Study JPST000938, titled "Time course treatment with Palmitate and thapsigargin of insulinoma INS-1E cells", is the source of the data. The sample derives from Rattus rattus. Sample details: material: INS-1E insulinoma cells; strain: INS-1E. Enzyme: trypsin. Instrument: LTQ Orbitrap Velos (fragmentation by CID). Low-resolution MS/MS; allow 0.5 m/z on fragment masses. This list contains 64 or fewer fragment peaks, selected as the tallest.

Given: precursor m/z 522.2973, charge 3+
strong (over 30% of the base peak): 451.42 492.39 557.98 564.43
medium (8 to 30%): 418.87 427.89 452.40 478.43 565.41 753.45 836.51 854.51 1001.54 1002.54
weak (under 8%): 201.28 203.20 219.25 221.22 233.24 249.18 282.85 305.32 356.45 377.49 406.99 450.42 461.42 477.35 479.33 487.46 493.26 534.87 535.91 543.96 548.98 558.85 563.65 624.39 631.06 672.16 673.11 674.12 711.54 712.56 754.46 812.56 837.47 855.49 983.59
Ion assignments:
y2++	282.85
y3++	356.45
y4++	406.99
b5-H2O++	418.87
b5++	427.89
y1	451.42
y1 isotope	452.40
b2	477.35
b6-H2O++	492.39
b7-H2O++	548.98
b7++	557.98
y2	564.43
y2 isotope	565.41
b3	624.39
y3	711.54
y3 isotope	712.56
b4	753.45
b4 isotope	754.46
y4	812.56
b5-H2O	836.51
b5-H2O isotope	837.47
b5	854.51
b5 isotope	855.49
b6-H2O	983.59
b6	1001.54
b6 isotope	1002.54
Leading candidate: [iTRAQ8plex]-GDFETFIK[iTRAQ8plex] [confident, 99%]
PTMs: an iTRAQ 8-plex tag on the N-terminus and an iTRAQ 8-plex tag on K8
Calculated mass: 1563.8758 Da
Mass error: -3.7 ppm
Matched intensity: 86%
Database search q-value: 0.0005
Protein: ATP-binding cassette sub-family F member 3 (Abcf3, Q66H39)
Protein positions: 407-414
Residues the ladder does not order: G1-D2